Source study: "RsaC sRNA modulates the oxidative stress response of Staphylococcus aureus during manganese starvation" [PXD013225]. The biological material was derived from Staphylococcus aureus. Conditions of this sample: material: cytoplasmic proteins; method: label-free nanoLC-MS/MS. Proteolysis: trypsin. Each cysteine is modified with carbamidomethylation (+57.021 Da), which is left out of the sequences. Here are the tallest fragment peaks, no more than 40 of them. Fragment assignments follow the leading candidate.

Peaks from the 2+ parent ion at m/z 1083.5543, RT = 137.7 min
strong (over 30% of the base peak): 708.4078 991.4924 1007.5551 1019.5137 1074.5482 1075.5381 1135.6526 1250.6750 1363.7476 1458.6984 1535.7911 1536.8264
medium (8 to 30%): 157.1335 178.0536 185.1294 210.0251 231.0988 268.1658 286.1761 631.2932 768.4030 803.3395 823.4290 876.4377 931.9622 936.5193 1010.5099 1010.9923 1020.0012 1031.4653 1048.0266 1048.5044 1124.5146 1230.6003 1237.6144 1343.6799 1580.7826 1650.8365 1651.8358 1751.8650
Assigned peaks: 708.4078 y5, 823.4290 y6 +D, 936.5193 y7 +I, 1007.5551 y8 +A, 1135.6526 y9 +K, 1250.6750 y10 +D, 1363.7476 y11 +I, 1535.7911 y13 +GD, 768.4030 y13++, 1650.8365 y14 +D, 1751.8650 y15 +T, 876.4377 y15++, 991.4924 y17++ +TE, 1048.0266 y18++ +L, 185.1294 b2 +AL, 286.1761 b3 +T, 631.2932 b6 +ETD, 803.3395 b8 +GD, 1031.4653 b10 +ID, 1230.6003 b12 +KA, 1343.6799 b13 +I, 1458.6984 b14 +D, 1010.5099 b18++, 931.9622 y16-H2O++, 268.1658 b3-H2O, 157.1335 a2, 1074.5482 prec-H2O++, 231.0988 int TE, 1651.8358 y14 13C
Proposed peptides:
- ALTETDGDIDKAIDYLREK [very strong]
Modifications: none
Calculated monoisotopic mass: 2165.0852 Da
Precursor mass error: +4.1 ppm
Matched intensity: 77%
Backbone bonds with an ion: 14 of 18
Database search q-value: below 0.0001
From protein: Elongation factor Ts (tsf, P64054)
Residues: 26-44
Taxon: Staphylococcus aureus
Measured neutral mass: 2165.094 Da